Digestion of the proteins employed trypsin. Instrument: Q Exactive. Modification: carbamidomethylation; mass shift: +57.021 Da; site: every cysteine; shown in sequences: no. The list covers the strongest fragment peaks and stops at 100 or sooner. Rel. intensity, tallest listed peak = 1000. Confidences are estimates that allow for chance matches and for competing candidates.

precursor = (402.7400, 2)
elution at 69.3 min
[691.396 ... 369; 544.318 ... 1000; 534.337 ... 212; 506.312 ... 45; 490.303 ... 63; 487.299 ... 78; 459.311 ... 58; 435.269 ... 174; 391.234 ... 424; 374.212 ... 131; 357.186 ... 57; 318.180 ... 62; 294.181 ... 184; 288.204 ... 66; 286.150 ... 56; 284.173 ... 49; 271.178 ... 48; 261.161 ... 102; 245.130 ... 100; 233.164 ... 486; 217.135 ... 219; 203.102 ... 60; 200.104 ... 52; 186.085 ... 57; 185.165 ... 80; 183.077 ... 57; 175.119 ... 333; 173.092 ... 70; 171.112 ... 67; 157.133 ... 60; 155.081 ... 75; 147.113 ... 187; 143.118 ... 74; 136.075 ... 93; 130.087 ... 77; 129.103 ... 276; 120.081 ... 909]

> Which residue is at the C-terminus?
Arginine, symbol R.

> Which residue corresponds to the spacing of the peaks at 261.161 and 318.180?
The observed gap, 57.019, agrees with the residue mass of glycine (G), 57.021.

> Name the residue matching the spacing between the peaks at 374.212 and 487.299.
It works out to 113.087, which fits leucine or isoleucine (L/I) (residue mass 113.084).

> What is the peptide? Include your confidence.
LFGLAQR, probability 0.99

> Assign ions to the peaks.
544.318 y5; 120.081 Imm-F; 233.164 a2; 691.396 y6; 175.119 y1; 374.212 y3; 261.161 b2; 487.299 y4; 143.118 internal GL-CO; 171.112 internal GL; 318.180 b3; 357.186 y3-NH3; 286.150 y2-NH3; 200.104 internal AQ

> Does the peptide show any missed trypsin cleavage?
No, none.

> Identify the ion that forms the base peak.
m/z 544.318 is assigned as y5, that is, the last 5 residues (GLAQR), charge 1+.